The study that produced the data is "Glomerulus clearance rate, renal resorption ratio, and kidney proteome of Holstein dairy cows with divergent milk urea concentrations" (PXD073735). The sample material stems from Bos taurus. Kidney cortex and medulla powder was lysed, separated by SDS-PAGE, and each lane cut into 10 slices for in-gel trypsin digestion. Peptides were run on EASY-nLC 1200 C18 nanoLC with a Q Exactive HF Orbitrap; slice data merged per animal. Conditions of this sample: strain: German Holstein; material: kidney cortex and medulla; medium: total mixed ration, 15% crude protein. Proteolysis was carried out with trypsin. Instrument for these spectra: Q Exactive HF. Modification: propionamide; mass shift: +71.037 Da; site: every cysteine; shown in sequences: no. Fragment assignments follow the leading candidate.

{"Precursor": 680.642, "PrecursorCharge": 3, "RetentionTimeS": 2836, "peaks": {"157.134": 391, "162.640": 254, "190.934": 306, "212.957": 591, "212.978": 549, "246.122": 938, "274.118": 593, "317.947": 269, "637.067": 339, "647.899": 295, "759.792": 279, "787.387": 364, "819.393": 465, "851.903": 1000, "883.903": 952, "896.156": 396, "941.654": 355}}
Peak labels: a2 (246.122), b2 (274.118), y13-CH4SO++ (787.387), y13++ (819.393), y14-CH4SO++ (851.903), y14++ (883.903)
Suggested sequence: SWEEQM(ox)M(ox)EVGREDLIR
Probability correct: 60%
Close rivals: none
Measured neutral mass: 2038.904 Da